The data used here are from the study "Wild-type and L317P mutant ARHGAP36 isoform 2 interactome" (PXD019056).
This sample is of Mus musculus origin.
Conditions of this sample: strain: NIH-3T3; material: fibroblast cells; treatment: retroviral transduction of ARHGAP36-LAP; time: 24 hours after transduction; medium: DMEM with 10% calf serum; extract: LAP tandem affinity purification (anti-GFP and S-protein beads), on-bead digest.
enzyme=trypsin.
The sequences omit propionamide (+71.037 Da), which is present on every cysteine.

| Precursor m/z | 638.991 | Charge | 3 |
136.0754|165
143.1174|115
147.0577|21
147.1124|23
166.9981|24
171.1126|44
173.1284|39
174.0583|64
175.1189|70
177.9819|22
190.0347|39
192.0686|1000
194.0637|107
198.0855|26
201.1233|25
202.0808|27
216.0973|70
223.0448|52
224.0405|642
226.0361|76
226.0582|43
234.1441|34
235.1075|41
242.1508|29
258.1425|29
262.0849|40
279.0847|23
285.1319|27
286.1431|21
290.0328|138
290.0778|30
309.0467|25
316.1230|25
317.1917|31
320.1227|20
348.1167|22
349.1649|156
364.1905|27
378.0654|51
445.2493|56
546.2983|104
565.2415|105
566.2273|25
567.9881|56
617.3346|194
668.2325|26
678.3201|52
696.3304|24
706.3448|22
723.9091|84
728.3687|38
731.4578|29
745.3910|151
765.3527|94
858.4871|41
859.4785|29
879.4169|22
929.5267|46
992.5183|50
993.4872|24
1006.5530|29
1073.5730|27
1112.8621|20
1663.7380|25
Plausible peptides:
- GINSNNLESQLQATQAAR (very strong, 99%)
Elemental formula: C77H131N27O30
Theoretical neutral mass: 1913.9555 Da
Intensity explained: 19%
Cleavages seen: 9 of 17
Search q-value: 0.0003
Protein match: Importin subunit alpha-1 (Kpna2, P52293)
Position in protein: 84-101
Organism: Mus musculus
Observed mass: 1913.951 Da
Residues whose order the peaks leave open: G1-I2, N3-E8, S9-Q10
Assigned peaks:
- y1 +R, 175.12
- y3 +AA, 317.19
- y4 +Q, 445.25
- y5 +T, 546.30
- y6 +A, 617.33
- y7 +Q, 745.39
- y8 +L, 858.49
- y10 +SQ, 1073.57
- b2 +GI, 171.11
- y7-NH3, 728.37
- y7-H2O^2, 364.19
- b7-NH3, 696.33
- a2, 143.12